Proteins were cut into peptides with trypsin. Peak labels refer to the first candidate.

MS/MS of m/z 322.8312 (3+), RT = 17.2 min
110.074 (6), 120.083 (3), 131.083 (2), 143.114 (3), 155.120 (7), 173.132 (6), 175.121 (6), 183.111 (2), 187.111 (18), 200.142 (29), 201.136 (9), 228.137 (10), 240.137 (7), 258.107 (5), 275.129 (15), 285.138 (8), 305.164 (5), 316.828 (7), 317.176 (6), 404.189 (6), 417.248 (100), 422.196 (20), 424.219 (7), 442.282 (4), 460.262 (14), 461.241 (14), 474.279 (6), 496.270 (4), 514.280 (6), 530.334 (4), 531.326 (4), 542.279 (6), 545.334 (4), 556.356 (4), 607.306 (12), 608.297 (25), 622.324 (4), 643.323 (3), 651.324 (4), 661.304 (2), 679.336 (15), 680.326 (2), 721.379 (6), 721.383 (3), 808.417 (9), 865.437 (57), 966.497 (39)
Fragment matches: 187.11 y2 +PA; 608.30 y5 +FHH; 721.38 y6 +L; 808.42 y7 +S; 865.44 y8 +G; 643.32 b6; 424.22 y8-H2O^2; 131.08 a2; 316.83 prec-H2O^3; 422.20 internal FHH; 110.07 immonium H; 120.08 immonium F
Top candidate: TGSLFHHPA
Conf.: near certain
Lower-ranked matches: nothing close
Modifications: none | Chemical formula: C44H63N13O12 | Theoretical neutral mass: 965.4719 Da | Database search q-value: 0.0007